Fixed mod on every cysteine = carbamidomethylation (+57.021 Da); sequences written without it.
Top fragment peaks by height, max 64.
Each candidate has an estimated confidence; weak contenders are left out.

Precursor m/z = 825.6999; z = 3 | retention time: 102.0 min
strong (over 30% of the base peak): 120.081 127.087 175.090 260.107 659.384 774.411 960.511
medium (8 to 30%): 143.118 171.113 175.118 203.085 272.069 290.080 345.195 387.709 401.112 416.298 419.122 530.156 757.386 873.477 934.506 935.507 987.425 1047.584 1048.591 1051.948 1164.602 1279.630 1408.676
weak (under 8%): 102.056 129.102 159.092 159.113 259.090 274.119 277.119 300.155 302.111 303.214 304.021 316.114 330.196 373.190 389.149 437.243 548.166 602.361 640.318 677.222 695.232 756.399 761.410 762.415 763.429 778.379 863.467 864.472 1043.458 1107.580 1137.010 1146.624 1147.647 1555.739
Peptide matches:
* AMGIECEEFEDGFSVN(deam)GGELKR (0.99)
Chemical formula: C104H159N27O39S2; Theoretical neutral mass: 2474.0730 Da; Error: +2.0 ppm; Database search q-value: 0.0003; From protein: 3-phosphoshikimate 1-carboxyvinyltransferase (aroA, A0AAI8MMA3); Taxon: Helicobacter cinaedi; Precursor neutral mass: 2474.078 Da
Annotated peaks: 102.056 -> imm E | 120.081 -> imm F | 143.118 -> int GI-CO | 171.113 -> int GI | 175.090 -> a2 | 175.118 -> y1 | 203.085 -> b2 | 259.090 -> int EE | 260.107 -> b3 | 272.069 -> int EC-H2O | 277.119 -> int EF | 290.080 -> int EC | 300.155 -> int GIE | 303.214 -> y2 | 330.196 -> y6++ | 345.195 -> a4 | 373.190 -> b4 | 387.709 -> y7++ | 401.112 -> int ECE-H2O | 416.298 -> y3 | 419.122 -> int ECE | 437.243 -> y8++ | 548.166 -> int ECEE | 602.361 -> y5 | 640.318 -> y12++ | 659.384 -> y6 | 756.399 -> y7-H2O | 757.386 -> y7-NH3 | 774.411 -> y7 | 778.379 -> y14++ | 873.477 -> y8 | 960.511 -> y9 | 987.425 -> y17++ | 1051.948 -> y18++ | 1107.580 -> y10 | 1137.010 -> y20++ | 1164.602 -> y11 | 1279.630 -> y12 | 1408.676 -> y13 | 1555.739 -> y14

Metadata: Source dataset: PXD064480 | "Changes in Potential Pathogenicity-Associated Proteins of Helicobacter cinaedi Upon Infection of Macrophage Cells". Sample source (organism): Helicobacter cinaedi CCUG 18818 = ATCC BAA-847. Proteolysis was carried out with trypsin. Which instrument? Q Exactive HF.